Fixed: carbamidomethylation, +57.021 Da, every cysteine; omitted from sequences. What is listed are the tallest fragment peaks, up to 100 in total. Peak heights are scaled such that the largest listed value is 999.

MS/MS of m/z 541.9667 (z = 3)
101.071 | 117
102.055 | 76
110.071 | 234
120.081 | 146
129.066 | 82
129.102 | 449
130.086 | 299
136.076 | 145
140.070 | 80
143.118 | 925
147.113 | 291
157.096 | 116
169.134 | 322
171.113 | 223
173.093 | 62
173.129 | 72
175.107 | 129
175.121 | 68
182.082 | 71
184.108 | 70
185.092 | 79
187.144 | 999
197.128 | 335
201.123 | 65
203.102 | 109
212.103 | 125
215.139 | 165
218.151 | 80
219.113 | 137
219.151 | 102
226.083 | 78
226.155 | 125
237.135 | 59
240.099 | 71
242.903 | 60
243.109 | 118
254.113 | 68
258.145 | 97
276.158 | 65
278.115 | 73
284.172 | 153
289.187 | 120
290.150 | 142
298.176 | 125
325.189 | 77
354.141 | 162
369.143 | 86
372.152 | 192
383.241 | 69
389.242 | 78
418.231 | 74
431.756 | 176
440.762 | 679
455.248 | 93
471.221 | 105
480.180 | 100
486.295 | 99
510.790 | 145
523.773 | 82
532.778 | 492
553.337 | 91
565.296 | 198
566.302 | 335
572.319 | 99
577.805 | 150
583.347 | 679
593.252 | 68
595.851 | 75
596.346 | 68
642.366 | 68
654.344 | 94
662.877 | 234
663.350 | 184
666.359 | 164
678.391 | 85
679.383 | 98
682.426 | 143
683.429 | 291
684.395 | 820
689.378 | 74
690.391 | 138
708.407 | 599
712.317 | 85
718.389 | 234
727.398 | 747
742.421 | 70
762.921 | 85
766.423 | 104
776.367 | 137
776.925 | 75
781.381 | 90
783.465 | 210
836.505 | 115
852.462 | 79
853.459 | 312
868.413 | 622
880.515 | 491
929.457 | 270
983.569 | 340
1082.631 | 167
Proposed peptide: AVENQVFKPVEVHK [99%]
Calculated monoisotopic mass: 1622.8780 Da; Precursor error: +0.1 ppm; From protein: Zinc finger PHD-type domain-containing protein (TGME49_271740, S8F4U4); Location: 1971-1984; Species: Toxoplasma gondii; Observed mass: 1622.878 Da
Ion assignments:
101.071 imm. Q
102.055 imm. E
110.071 imm. H
120.081 imm. F
129.102 y1-H2O+
130.086 y1-NH3+
143.118 a2+
147.113 y1+
171.113 b2+
284.172 y2+
354.141 internal ENQ-H2O
372.152 internal ENQ
383.241 y3+
471.221 internal VENQ
662.877 y11++
690.391 y6-H2O+
708.407 y6+
718.389 y12-H2O++
727.398 y12++
776.925 y13++
836.505 y7+
983.569 y8+
1082.631 y9+

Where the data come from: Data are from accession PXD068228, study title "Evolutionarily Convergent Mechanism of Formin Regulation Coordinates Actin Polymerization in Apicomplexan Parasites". The biological material was derived from Toxoplasma gondii ME49. The study asks how formin 1 (FRM1) in Toxoplasma gondii is positioned at the parasite apex and regulated during the switch from intracellular replication to motility. Proteins bound to beads, likely co-purifying with FRM1, were identified by mass spectrometry; this revealed a complex with a protein methyltransferase. Sample details: strain: ME49; extract: in-gel tryptic digest. The proteins were cleaved with trypsin. The peptides were measured on Orbitrap Eclipse.